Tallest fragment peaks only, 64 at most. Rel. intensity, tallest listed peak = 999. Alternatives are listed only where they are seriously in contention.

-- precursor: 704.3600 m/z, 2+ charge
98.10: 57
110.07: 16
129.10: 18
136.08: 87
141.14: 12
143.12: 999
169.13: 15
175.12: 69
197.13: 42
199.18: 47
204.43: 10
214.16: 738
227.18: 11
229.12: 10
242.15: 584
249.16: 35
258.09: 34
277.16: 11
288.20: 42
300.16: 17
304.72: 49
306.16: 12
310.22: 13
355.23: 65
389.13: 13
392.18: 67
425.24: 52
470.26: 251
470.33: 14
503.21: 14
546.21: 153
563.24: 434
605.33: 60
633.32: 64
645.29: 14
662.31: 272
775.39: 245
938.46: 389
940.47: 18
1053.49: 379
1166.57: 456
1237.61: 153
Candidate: (cam)-LALDYIVPC(cam)MR - fairly high, 85%
Error: +0.3 ppm | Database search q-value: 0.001 | From protein: Prolyl hydroxylase EGLN2 (EGLN2, Q96KS0) | Residues: 177-187 | Protein's organism: Homo sapiens | Residues whose order the peaks leave open: P8-C9
Annotation: 136.08: Y immonium | 143.12: a1+ | 169.13: int VP-CO | 175.12: y1+ | 197.13: int VP | 214.16: a2+ | 229.12: int LD | 242.15: b2+ | 249.16: int YI-CO | 258.09: int PC(cam) | 277.16: int YI | 306.16: y2+ | 355.23: b3+ | 389.13: int PC(cam)M | 392.18: int LDY | 470.26: b4+ | 546.21: y4-NH3+ | 563.24: y4+ | 605.33: a5+ | 633.32: b5+ | 645.29: y5-NH3+ | 662.31: y5+ | 775.39: y6+ | 938.46: y7+ | 1053.49: y8+ | 1166.57: y9+ | 1237.61: y10+

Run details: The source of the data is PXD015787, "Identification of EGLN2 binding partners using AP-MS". Biological source: Homo sapiens. GST pull-down from cell lysates; proteins reduced, alkylated and trypsin-digested overnight; peptides desalted and analysed by nanoLC-MS/MS on Easy nLC 1000 coupled to Q Exactive HF. The sample: material: cell lysate GST pull-down; extract: GST affinity purification, tryptic peptides. Peptides were generated by digestion with trypsin. The experiment used HCD for fragmentation.